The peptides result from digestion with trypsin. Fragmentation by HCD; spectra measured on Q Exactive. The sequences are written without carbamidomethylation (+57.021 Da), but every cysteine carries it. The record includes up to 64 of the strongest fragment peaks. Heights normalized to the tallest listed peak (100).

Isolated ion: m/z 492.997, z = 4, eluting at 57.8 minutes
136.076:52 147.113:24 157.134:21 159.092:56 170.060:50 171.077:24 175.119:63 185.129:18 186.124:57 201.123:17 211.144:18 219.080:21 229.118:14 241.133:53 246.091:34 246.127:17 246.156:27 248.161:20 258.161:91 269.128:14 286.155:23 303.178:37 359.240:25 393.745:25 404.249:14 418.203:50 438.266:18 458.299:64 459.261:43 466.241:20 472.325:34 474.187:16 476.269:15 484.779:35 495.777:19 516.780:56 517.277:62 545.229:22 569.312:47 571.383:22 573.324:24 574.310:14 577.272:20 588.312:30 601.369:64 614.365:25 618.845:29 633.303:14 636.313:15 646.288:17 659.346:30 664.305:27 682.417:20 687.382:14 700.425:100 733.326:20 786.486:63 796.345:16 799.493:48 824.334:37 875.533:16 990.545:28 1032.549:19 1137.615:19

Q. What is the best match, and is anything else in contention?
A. ADRFSSCIDMGKELLAR
Reliability: 99%
Also possible: none in contention

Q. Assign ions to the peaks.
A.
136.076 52 ?
147.113 24 ?
157.134 21 ?
159.092 56 ?
170.060 50 ?
171.077 24 ?
175.119 63 y1
185.129 18 ?
186.124 57 ?
201.123 17 ?
211.144 18 ?
219.080 21 ?
229.118 14 ?
241.133 53 ?
246.091 34 ?
246.127 17 ?
246.156 27 y2
248.161 20 ?
258.161 91 ?
269.128 14 ?
286.155 23 ?
303.178 37 ?
359.240 25 y3
393.745 25 y7++
404.249 14 ?
418.203 50 ?
438.266 18 ?
458.299 64 ?
459.261 43 y8++
466.241 20 ?
472.325 34 y4
474.187 16 ?
476.269 15 ?
484.779 35 ?
495.777 19 ?
516.780 56 y9++
517.277 62 y9++ isotope
545.229 22 ?
569.312 47 ?
571.383 22 ?
573.324 24 y10++
574.310 14 ?
577.272 20 b5
588.312 30 ?
601.369 64 y5
614.365 25 ?
618.845 29 ?
633.303 14 ?
636.313 15 a6
646.288 17 b6-H2O
659.346 30 ?
664.305 27 b6
682.417 20 ?
687.382 14 ?
700.425 100 ?
733.326 20 ?
786.486 63 y7
796.345 16 a7
799.493 48 ?
824.334 37 b7
875.533 16 ?
990.545 28 ?
1032.549 19 y9
1137.615 19 ?